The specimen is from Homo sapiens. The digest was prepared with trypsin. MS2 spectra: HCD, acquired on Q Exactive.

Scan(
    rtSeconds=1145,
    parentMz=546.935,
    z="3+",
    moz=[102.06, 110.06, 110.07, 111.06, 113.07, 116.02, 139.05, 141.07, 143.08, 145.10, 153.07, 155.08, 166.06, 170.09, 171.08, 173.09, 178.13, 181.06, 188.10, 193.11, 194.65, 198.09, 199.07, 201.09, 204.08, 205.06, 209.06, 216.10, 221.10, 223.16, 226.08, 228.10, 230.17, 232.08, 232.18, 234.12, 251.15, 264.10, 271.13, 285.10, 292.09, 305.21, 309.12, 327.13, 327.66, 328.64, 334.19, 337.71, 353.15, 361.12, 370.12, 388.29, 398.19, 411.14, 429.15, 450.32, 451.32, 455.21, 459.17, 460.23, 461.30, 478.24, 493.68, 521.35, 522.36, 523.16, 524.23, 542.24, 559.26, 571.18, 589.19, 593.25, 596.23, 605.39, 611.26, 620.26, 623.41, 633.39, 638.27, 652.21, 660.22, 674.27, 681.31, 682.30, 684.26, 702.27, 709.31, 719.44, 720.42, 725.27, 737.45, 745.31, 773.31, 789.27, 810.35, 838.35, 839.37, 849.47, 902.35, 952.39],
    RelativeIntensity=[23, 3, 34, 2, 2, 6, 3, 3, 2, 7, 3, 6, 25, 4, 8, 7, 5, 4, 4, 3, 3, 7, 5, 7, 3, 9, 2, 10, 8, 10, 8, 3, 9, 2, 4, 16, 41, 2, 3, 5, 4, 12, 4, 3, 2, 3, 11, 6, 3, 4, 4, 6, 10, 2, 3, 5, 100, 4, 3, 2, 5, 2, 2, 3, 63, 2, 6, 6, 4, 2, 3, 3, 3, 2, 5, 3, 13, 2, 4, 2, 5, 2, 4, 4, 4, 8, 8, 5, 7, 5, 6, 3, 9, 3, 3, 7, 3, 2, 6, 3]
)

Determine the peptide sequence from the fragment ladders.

Neutral precursor mass: 1637.783 Da, from m/z 546.935 at charge 3+.

With water plus a proton (19.018) as the starting point, the y ladder from the C-terminus reads:
y1 451.32: +432.30 = K(+304.21)
y2 522.36: +71.04 = A
y3 623.41: +101.05 = T
y4 737.45: +114.04 = N
Delta mass, final y ion to intact peptide (MH+): 901.34 = an unread stretch

b series, N-terminal residue first, counted from a proton (1.007):
b2 251.15: +250.14 = perhaps H + L/I (order unknown)
b3 398.19: +147.04 = M(+15.99)
b4 455.21: +57.02 = G
b5 542.24: +87.03 = S
b6 702.27: +160.03 = C(+57.02)
b7 773.31: +71.04 = A
b8 902.35: +129.04 = E

These singly charged ions give only part of the sequence: <250.14>M[Oxidation]GSC[Carbamidomethyl]AENTAK[TMTpro].

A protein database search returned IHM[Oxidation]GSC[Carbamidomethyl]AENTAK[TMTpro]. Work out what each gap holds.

IH weighs 250.143, for the gap of 250.14.
Whole peptide: calculated 1637.783 Da, measured 1637.783.

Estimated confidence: 0.99
Fragment annotation:
imm E: 102.06
imm H: 110.07
internal TA-28: 145.10
internal TA-18: 155.08
internal TA: 173.09
internal NT-28: 188.10
internal NT-18: 198.09
internal AE: 201.09
internal C[Carbamidomethyl]A-28: 204.08
internal M[Oxidation]G: 205.06
internal NT: 216.10
a(2): 223.16
internal C[Carbamidomethyl]A: 232.08
b(2): 251.15
internal HM[Oxidation]: 285.10
internal M[Oxidation]GS: 292.09
intact tag: 305.21
b(3)-64: 334.19
internal C[Carbamidomethyl]AE: 361.12
b(3): 398.19
internal HM[Oxidation]GS: 429.15
y(1): 451.32
b(4): 455.21
b(5)-64: 478.24
y(2): 522.36
b(5)-18: 524.23
b(5): 542.24
y(3)-18: 605.39
y(3): 623.41
b(6)-64: 638.27
a(6): 674.27
b(6)-18: 684.26
b(6): 702.27
b(7)-64: 709.31
y(4)-18: 719.44
y(4)-17: 720.42
y(4): 737.45
a(7): 745.31
b(7): 773.31
b(8)-64: 838.35
y(5)-17: 849.47
b(8): 902.35
b(9)-64: 952.39